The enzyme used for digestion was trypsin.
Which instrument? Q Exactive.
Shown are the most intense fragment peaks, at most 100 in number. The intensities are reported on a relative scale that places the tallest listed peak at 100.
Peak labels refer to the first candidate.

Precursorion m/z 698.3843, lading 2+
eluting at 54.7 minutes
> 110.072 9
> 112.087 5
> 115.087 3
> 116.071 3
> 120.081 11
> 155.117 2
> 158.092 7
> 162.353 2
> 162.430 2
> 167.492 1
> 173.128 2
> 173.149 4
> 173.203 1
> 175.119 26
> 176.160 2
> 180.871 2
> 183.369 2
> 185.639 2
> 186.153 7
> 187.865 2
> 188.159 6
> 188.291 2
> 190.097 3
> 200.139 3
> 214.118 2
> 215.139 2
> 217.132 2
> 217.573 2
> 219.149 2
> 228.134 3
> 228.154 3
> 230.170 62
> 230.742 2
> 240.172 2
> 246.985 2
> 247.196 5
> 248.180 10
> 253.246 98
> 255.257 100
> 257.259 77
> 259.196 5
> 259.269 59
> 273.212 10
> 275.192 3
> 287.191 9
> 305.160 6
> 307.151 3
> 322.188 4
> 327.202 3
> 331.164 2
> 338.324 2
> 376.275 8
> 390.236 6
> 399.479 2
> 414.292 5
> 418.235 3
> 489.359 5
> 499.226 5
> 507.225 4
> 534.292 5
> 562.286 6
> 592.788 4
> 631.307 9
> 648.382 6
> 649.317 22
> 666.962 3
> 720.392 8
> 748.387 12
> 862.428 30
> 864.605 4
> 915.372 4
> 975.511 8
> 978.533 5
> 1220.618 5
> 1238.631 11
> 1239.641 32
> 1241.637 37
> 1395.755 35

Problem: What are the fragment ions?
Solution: immonium R-NH3 (112.087); immonium F (120.081); y_1-NH3 (158.092); y_1 (175.119); whole tag (230.170); a_1 (259.196); b_1 (287.191); y_2-NH3 (305.160); y_2 (322.188); a_2 (390.236); b_2 (418.235); a_4 (534.292); b_4 (562.286); b_5-H2O (631.307); y_5 (648.382); b_5 (649.317); a_6 (720.392); b_6 (748.387); b_7 (862.428); b_8 (975.511); y_9 (978.533); precursor (1395.755)

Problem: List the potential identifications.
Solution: (tmt)-GMGSSVNLVFR
Match probability: 99%

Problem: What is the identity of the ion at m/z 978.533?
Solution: The peak at m/z 978.533 is y_9: the last 9 residues (GSSVNLVFR), charge 1+.

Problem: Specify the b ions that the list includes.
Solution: b1, b2, b4, b5, b6, b7 and b8.

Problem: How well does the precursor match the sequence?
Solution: m/z (calc) = 698.3844; error = -0.2 ppm.